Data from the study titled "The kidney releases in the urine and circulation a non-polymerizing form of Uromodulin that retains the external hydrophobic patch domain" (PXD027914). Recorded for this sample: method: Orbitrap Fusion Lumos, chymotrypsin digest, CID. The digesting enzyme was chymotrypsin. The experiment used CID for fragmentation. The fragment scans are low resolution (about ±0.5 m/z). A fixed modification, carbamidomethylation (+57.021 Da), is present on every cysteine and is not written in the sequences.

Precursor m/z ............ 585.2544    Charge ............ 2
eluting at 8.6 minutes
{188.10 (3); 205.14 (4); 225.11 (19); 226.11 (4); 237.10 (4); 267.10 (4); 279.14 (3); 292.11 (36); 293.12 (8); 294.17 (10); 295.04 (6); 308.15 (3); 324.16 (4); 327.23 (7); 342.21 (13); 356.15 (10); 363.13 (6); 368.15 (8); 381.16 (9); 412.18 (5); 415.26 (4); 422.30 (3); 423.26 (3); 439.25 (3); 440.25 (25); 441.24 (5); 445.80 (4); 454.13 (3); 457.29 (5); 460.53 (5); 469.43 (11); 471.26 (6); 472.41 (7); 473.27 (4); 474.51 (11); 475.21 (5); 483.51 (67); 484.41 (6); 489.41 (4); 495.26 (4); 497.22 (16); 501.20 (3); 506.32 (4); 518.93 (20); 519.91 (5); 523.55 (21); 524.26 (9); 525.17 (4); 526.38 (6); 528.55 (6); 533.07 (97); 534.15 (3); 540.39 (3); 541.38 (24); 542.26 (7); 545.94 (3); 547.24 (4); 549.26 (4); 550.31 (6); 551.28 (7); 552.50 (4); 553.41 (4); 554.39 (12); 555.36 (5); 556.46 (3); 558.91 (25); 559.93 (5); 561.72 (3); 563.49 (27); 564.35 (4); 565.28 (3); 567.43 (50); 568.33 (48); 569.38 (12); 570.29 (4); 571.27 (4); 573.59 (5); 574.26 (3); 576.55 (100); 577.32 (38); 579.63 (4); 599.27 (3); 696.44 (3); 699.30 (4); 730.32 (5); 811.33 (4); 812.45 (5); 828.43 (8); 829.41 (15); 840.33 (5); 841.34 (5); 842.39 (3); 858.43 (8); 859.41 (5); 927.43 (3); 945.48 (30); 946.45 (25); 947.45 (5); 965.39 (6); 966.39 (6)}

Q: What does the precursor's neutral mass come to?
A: First m/z − 1.00728, then × 2: 1168.494 Da.

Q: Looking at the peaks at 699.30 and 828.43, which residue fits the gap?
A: For a gap of 129.13, the match is glutamate (E), with residue mass 129.04.

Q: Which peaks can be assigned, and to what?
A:
576.55: precursor-H2O²⁺
533.07: b9²⁺ or y9-H2O²⁺
483.51: b8²⁺
945.48: y8
440.25: b4
225.11: b2
342.21: y3
294.17: b3-H2O
828.43: b7
858.43: y7
965.39: b8
471.26: y4
859.41: y7 iso1
441.24: b4 iso1
730.32: y6
205.14: y2
811.33: b7-NH3
699.30: b6
927.43: y8-H2O
423.26: b4-NH3
599.27: y5
422.30: b4-H2O

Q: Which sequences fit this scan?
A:
1. SHSQMQEHVS (99%)

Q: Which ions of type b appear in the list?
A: b2, b4, b6, b7 and b8.

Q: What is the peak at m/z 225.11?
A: m/z 225.11 is identified as b2, representing the first 2 residues (SH), charge 1+.

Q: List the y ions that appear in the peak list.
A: y2, y3, y4, y5, y6, y7 and y8.